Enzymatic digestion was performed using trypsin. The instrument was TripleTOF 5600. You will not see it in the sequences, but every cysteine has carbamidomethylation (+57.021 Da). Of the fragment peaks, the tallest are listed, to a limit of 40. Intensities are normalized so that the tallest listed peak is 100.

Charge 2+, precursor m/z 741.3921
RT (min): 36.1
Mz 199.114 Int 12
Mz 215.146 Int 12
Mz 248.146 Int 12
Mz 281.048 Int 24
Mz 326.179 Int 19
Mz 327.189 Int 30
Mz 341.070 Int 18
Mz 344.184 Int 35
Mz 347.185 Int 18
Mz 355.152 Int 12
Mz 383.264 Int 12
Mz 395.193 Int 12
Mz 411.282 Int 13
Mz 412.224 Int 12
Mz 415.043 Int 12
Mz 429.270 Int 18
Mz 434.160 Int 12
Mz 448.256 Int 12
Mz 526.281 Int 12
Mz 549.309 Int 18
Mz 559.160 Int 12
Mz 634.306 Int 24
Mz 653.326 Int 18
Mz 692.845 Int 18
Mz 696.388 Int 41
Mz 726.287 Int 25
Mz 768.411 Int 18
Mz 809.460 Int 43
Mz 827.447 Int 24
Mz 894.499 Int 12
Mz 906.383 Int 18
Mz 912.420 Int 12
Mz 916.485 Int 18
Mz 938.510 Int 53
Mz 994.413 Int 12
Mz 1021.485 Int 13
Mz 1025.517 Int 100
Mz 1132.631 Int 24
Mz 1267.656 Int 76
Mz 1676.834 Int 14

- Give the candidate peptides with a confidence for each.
  ITELSEIFTTATR
Confidence: confident, 99%

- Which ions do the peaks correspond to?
  1025.517 y9; 1267.656 y11; 938.510 y8; 809.460 y7; 696.388 y6; 344.184 b3; 634.306 y11^2; 326.179 b3-H2O; 549.309 y5; 768.411 b7-H2O; 448.256 y4; 215.146 b2; 526.281 b5-H2O

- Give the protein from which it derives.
  Thiaminase II (NCTC204_05358, A0A378B809), residues 166 to 178; it is shared, with other genes numbering 3.

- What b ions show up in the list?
  b2 and b3.

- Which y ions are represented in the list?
  y4, y5, y6, y7, y8, y9 and y11.